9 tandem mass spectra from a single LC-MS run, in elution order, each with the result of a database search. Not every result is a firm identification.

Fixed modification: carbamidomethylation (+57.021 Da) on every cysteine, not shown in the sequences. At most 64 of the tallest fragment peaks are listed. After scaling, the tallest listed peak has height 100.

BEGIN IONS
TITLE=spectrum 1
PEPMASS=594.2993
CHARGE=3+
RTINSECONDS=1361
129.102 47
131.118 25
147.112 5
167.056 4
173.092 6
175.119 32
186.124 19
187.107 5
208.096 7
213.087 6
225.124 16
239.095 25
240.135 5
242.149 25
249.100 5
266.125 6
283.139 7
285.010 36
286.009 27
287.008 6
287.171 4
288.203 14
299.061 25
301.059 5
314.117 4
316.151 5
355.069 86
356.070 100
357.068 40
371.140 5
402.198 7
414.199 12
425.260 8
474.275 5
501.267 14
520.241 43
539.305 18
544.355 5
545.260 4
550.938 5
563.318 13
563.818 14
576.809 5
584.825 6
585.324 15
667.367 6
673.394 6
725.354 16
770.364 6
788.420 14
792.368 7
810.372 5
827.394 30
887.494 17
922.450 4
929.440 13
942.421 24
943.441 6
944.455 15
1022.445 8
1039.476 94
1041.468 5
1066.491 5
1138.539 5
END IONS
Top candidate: LQGKTDVPDCQNHIR [0.99]
Error: +4.2 ppm
Observed mass: 1779.876 Da
Order taken from the database: L1-Q2, G3-D6
Peaks accounted for: 175.119: y1, 225.124: b2-NH3, 242.149: b2, 287.171: internal-GKT, 288.203: y2, 316.151: internal-TDV, 402.198: internal-GKTD, 414.199: y6(2+), 425.260: y3, 520.241: y8(2+), 539.305: y4, 667.367: y5, 770.364: y13(2+), 810.372: y6-NH3, 827.394: y6, 942.421: y7, 1022.445: y8-NH3, 1039.476: y8, 1138.539: y9

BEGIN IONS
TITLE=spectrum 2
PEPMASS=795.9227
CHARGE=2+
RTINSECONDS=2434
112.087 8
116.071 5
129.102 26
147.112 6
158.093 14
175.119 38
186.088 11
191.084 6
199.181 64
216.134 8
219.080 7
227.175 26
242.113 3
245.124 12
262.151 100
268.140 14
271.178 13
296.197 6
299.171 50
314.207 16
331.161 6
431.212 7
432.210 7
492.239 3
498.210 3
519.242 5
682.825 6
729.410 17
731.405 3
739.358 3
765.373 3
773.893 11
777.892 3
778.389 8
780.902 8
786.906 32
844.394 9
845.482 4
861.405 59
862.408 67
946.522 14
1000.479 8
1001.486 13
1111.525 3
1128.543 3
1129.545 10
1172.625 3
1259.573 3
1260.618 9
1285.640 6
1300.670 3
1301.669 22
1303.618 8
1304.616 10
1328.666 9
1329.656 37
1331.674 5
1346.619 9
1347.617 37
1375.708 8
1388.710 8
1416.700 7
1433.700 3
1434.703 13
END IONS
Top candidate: SKDNSITTQVQELK [0.90]
Error: +3.0 ppm
Observed mass: 1589.831 Da
Order taken from the database: S1-K2, N4-I6, T8-L13
Peaks accounted for: 129.102: y1-H2O, 147.112: y1, 216.134: b2, 331.161: b3, 786.906: p-H2O(2+), 845.482: y7, 946.522: y8, 1375.708: y12

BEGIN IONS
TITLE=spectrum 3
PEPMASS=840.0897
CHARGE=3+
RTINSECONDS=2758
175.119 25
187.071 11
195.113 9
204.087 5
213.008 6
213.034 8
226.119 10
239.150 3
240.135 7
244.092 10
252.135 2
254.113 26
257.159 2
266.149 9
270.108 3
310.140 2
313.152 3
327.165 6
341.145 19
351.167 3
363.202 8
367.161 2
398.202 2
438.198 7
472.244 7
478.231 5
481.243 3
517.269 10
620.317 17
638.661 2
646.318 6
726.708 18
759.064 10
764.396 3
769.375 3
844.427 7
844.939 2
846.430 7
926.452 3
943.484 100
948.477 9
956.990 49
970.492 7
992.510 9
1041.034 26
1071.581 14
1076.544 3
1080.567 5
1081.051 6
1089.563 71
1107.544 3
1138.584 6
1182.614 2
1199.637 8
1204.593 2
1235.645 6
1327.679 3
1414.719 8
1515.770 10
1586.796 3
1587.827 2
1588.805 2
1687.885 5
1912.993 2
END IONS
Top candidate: DAGPPPAPQTATSQQKPSLENIDR [0.99]
Error: +0.5 ppm
Protein match: Transglutaminase-like domain-containing protein (DPMN_165243, A0A9D4EVQ6)
Organism: Dreissena polymorpha
Observed mass: 2517.247 Da
Order taken from the database: D1-A2, P8-Q9, S18-L19, N21-D23
Peaks accounted for: 175.119: y1, 187.071: b2, 195.113: internal-PP, 226.119: internal-PQ, 244.092: b3, 252.135: internal-GPP, 257.159: internal-QK, 266.149: internal-PPA, 313.152: a4, 327.165: internal-PQT, 341.145: b4, 363.202: internal-PPPA, 398.202: internal-APQT, 438.198: b5, 472.244: y8(2+), 517.269: y4, 646.318: y5, 759.064: y21(3+), 844.427: y15(2+), 846.430: y7, 926.452: y8-NH3, 943.484: y8, 948.477: y17-NH3(2+), 956.990: y17(2+), 992.510: y18(2+), 1041.034: y19(2+), 1071.581: y9, 1080.567: y20-H2O(2+), 1081.051: y20-NH3(2+), 1089.563: y20(2+), 1182.614: y10-NH3, 1199.637: y10, 1327.679: y11, 1414.719: y12, 1515.770: y13, 1586.796: y14, 1687.885: y15, 1912.993: y17

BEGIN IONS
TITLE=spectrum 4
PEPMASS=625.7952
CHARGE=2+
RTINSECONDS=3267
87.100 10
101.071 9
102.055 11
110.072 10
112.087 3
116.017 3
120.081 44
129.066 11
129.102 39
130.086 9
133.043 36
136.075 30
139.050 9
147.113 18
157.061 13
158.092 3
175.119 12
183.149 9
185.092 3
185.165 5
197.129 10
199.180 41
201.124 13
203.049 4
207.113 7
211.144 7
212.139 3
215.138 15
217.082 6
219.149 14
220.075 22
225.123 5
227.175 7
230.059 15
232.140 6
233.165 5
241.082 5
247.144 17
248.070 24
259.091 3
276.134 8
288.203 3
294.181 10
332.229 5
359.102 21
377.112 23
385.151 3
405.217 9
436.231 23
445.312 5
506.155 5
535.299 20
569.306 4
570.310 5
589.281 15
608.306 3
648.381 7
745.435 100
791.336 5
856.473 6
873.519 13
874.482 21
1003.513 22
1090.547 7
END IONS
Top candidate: CSEEPIVGFGR [0.99]
Error: -0.2 ppm
Protein match: Uncharacterized protein (DPMN_177025, A0A9D4EAY8)
Organism: Dreissena polymorpha
Observed mass: 1249.576 Da
Order taken from the database: G8-F9
Peaks accounted for: 102.055: E immonium, 112.087: R-NH3 immonium, 120.081: F immonium, 133.043: a1, 158.092: y1-NH3, 175.119: y1, 183.149: internal-PI-CO, 211.144: internal-PI, 217.082: internal-SE, 220.075: a2, 230.059: b2-H2O, 232.140: y2, 241.082: internal-EE-H2O, 248.070: b2, 259.091: internal-EE, 359.102: b3-H2O, 377.112: b3, 436.231: y4, 506.155: b4, 535.299: y5, 648.381: y6, 745.435: y7, 856.473: y8-H2O, 874.482: y8, 1003.513: y9, 1090.547: y10

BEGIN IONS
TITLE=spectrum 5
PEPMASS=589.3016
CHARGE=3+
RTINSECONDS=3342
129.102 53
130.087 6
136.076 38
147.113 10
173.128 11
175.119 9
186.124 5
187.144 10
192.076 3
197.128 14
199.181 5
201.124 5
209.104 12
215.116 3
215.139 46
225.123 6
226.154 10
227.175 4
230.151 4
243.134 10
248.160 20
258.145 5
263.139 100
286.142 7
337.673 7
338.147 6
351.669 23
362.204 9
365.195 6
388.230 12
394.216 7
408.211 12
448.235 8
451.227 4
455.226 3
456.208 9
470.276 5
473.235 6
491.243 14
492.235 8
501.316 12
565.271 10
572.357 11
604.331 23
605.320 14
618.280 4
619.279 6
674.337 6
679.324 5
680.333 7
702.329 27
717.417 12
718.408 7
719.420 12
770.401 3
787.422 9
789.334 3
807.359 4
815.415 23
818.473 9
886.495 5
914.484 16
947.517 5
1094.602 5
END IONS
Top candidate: unassigned
Observed mass: 1764.883 Da

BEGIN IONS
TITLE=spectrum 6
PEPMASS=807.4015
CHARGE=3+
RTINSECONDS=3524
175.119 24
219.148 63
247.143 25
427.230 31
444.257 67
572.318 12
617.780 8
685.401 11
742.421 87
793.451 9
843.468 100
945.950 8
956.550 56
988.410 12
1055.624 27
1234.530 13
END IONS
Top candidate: FVDTNDGNKNEMVITGLQPATR [0.90]
Error: +1.0 ppm
Protein match: Fibronectin type-III domain-containing protein (DPMN_105112, A0A9D4HCR4)
Organism: Dreissena polymorpha
Observed mass: 2419.183 Da
Order taken from the database: F1-V2, D3-E11, P19-T21
Peaks accounted for: 175.119: y1, 219.148: a2, 247.143: b2, 427.230: y4-NH3, 444.257: y4, 572.318: y5, 617.780: b11(2+), 685.401: y6, 742.421: y7, 843.468: y8, 956.550: y9, 1055.624: y10, 1234.530: b11

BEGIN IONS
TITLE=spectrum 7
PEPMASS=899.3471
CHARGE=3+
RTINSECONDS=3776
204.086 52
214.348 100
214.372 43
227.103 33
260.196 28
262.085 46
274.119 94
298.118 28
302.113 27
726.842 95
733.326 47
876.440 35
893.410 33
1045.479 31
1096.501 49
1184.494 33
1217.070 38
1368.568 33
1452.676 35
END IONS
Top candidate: no confident match
Observed mass: 2695.019 Da

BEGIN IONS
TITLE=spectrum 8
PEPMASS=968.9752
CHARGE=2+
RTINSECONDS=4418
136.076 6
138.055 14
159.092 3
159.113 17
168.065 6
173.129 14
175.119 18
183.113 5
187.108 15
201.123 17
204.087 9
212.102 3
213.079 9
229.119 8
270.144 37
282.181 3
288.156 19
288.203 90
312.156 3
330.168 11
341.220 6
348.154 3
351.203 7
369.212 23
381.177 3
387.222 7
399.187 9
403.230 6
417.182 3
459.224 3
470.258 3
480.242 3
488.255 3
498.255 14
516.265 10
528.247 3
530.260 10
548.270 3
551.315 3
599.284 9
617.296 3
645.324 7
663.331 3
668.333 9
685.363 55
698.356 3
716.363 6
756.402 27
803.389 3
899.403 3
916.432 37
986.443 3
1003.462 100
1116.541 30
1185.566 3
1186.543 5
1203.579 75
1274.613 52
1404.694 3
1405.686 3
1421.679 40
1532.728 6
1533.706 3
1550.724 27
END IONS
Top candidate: not identified
Observed mass: 1935.936 Da

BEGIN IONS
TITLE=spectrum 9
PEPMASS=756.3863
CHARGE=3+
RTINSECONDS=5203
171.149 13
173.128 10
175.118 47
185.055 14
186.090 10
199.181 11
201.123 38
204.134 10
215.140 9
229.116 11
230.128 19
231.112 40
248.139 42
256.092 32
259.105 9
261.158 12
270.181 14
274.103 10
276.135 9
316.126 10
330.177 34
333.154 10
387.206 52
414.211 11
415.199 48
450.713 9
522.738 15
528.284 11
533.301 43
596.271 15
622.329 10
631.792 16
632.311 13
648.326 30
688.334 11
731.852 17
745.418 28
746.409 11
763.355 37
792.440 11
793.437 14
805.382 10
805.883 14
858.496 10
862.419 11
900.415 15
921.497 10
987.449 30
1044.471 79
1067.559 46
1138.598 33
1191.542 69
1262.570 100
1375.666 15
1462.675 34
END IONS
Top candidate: QFGVLLFSIAFGSHDDTSGLR [0.99]
Error: -0.5 ppm
Protein match: Uncharacterized protein (DPMN_154730, A0A9D4FLN7)
Organism: Dreissena polymorpha
Observed mass: 2266.137 Da
Order taken from the database: Q1-F2, V4-L6, T17-L20
Peaks accounted for: 173.128: internal-SI-CO, 175.118: y1, 201.123: internal-SI, 248.139: a2, 259.105: b2-NH3, 261.158: internal-LF, 270.181: internal-GVL, 276.135: b2, 316.126: b3-NH3, 333.154: b3, 414.211: b4-H2O, 415.199: b4-NH3, 450.713: y8(2+), 522.738: y10(2+), 528.284: b5-NH3, 533.301: y5, 596.271: y11(2+), 631.792: y12(2+), 648.326: y6, 688.334: y13(2+), 731.852: y14(2+), 763.355: y7, 805.382: y15(2+), 805.883: y15(2+)+i, 900.415: y8, 987.449: y9, 1044.471: y10, 1191.542: y11, 1262.570: y12, 1375.666: y13, 1462.675: y14

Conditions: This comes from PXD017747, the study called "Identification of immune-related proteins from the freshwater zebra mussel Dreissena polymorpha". The sample was taken from Dreissena polymorpha. Hemolymph centrifuged into hemocytes (Tri-reagent extraction) and plasma (acetone precipitation); short SDS-PAGE migration, single band, trypsin digestion; nanoLC C18 90 min gradient, Q Exactive HF data-dependent Top20, spectral counting. Proteins were subjected to digestion with trypsin. Recorded on Q Exactive HF.